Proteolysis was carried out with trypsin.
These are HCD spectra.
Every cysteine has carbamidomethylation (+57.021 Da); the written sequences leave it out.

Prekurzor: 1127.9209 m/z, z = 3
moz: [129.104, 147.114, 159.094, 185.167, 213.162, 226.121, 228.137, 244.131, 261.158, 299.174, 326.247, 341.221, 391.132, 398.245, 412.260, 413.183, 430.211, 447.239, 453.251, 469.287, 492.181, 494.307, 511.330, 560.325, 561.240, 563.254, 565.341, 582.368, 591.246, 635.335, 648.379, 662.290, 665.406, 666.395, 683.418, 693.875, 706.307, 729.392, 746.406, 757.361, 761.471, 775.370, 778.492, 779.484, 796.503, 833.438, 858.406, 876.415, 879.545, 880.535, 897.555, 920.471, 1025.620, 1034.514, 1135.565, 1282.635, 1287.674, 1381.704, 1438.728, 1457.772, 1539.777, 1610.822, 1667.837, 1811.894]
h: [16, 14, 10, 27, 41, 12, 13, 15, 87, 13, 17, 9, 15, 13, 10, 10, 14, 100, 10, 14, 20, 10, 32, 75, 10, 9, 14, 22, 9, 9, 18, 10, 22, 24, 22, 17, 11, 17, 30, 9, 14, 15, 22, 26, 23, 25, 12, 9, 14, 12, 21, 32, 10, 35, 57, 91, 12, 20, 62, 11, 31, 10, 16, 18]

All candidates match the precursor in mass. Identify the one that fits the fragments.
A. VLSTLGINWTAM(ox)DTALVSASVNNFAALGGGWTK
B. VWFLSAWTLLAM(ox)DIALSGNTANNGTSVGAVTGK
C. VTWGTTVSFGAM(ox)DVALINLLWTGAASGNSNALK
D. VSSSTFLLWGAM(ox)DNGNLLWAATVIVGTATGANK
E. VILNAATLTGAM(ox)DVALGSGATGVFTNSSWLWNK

Option E. In terms of matched b and y ions, the counts are 2 for A, 1 for B, 1 for C, 2 for D and 25 for E.

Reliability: very high
Fragment matches:
  447.239 y3
  1282.635 y10
  261.158 y2
  560.325 y4
  1438.728 y12
  1135.565 y9
  213.162 b2
  1034.514 y8
  920.471 y7
  511.330 b5
  1539.777 y13
  746.406 y5
  185.167 a2
  833.438 y6
  666.395 b7-17
  796.503 b8
  778.492 b8-18
  665.406 b7-18
  582.368 b6
  683.418 b7
  897.555 b9
  1381.704 y11
  1811.894 y17
  326.247 b3
  1667.837 y15
  129.104 y1-18
  391.132 int. GAM(ox)D
  244.131 y2-17
  565.341 b6-17
  147.114 y1
  879.545 b9-18
  430.211 y3-17
  299.174 int. LNA
  228.137 int. LN
  1287.674 b13
  1457.772 b15
  1610.822 y14
  494.307 b5-17
  412.260 int. ILNA
  159.094 imm. W
  341.221 int. ILN